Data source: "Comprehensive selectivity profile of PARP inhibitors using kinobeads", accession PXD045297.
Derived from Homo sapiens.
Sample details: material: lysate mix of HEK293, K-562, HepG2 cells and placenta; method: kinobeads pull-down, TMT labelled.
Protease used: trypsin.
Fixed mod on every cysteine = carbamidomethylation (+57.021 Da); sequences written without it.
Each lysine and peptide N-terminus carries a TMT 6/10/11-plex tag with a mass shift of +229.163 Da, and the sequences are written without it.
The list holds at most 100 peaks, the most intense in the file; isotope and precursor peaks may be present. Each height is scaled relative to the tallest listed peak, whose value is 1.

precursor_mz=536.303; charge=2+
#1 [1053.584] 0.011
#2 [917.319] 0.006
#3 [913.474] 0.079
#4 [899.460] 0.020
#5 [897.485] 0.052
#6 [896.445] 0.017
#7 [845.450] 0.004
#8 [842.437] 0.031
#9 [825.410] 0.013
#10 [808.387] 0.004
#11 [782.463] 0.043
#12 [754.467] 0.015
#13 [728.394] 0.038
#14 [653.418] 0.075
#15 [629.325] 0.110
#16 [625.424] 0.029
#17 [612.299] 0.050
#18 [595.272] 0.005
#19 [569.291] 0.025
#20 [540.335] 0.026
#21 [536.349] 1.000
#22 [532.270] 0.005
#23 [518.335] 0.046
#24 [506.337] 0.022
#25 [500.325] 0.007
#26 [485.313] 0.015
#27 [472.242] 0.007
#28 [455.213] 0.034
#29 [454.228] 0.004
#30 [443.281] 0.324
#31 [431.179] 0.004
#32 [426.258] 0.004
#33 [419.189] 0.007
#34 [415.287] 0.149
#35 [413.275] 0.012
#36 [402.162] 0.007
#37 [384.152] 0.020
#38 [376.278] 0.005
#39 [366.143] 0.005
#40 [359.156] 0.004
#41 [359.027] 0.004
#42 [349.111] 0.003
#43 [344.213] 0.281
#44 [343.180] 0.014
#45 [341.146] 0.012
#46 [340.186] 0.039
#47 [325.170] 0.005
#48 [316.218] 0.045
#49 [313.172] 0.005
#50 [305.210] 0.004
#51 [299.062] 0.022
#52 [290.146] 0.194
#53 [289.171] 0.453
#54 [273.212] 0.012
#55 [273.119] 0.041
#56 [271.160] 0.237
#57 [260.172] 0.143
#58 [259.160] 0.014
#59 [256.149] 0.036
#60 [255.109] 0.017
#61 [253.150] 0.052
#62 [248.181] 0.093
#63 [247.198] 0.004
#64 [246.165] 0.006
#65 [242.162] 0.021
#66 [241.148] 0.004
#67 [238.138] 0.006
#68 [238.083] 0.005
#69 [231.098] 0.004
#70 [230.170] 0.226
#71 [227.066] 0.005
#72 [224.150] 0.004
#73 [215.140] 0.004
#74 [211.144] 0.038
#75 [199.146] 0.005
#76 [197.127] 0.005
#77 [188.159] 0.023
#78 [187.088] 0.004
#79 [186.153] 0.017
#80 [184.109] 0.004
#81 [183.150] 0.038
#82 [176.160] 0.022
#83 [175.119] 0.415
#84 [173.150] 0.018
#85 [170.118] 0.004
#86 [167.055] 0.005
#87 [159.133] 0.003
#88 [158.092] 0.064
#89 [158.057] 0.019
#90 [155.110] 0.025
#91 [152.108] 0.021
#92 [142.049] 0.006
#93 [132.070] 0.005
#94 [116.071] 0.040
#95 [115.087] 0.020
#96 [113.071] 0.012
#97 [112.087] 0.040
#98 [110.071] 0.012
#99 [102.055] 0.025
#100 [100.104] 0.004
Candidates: {"NVPLEDR": "99%"}
Matched intensity: 46%
Bonds covered: 6 of 6
Organism: Homo sapiens
Measured neutral mass: 1070.591 Da
Cleavage: one end was not made by the enzyme
Assigned peaks:
175.119 → y1 +R
290.146 → y2 +D
419.189 → y3 +E
532.270 → y4 +L
629.325 → y5 +P
728.394 → y6 +V
344.213 → b1 +N
443.281 → b2 +V
540.335 → b3 +P
653.418 → b4 +L
782.463 → b5 +E
897.485 → b6 +D
158.092 → y1-NH3
273.119 → y2-NH3
402.162 → y3-NH3
612.299 → y5-NH3
426.258 → b2-NH3
316.218 → a1
415.287 → a2
625.424 → a4
754.467 → a5
183.150 → int(PL-CO)
197.127 → int(VP)
211.144 → int(PL)
340.186 → int(PLE)
455.213 → int(PLED)
102.055 → imm E
112.087 → imm R-NH3
230.170 → cleaved tag